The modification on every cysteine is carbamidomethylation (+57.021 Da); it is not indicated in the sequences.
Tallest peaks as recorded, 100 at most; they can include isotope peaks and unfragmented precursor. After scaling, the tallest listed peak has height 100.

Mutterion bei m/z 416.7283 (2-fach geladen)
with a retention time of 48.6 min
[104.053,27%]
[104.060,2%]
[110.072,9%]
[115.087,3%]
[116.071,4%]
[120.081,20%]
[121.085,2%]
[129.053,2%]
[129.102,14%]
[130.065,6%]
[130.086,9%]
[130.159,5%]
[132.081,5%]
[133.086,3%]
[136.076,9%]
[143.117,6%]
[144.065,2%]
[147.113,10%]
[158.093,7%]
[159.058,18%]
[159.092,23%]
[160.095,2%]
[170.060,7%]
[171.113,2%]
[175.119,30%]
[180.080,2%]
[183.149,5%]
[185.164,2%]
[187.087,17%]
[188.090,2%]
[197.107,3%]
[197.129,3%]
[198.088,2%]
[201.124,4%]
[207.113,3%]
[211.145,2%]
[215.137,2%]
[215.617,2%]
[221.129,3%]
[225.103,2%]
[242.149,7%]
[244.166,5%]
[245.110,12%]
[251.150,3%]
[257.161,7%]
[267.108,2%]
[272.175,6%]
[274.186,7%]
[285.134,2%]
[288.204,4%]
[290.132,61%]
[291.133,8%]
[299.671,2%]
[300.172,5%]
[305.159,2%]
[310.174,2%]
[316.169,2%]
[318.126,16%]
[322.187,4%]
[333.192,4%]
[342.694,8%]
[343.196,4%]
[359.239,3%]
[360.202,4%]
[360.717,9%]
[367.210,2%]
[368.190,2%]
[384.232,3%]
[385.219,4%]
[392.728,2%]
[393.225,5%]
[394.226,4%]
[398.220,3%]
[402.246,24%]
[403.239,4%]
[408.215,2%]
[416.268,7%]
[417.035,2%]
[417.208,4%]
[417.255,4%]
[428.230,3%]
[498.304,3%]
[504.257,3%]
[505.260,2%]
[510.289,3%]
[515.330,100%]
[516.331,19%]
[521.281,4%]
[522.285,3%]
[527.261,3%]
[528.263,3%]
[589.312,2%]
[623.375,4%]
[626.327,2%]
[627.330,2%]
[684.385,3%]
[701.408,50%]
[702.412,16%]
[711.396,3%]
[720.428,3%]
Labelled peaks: 158.093 -> y1-NH3, 175.119 -> y1, 288.204 -> y2, 290.132 -> a3, 291.133 -> a3 M+1, 318.126 -> b3, 384.232 -> y3-H2O, 385.219 -> y3-NH3, 402.246 -> y3, 408.215 -> p-NH3 2+, 498.304 -> y4-NH3, 515.330 -> y4, 516.331 -> y4 M+1
Top hit: TSEINLR [moderate, 80%]

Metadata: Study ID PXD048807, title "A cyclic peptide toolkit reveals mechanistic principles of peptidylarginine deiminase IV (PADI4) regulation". Sample species: Mus musculus. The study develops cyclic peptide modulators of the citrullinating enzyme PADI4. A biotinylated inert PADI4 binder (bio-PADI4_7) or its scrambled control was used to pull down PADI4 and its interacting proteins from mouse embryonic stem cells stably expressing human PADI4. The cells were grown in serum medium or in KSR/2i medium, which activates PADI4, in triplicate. Conditions of this sample: strain: E14 mouse embryonic stem cells; material: cell lysate; genotype: stable expression of human PADI4; extract: cyclic peptide pull-down. The protease used was trypsin. Spectra were recorded on Q Exactive using HCD fragmentation.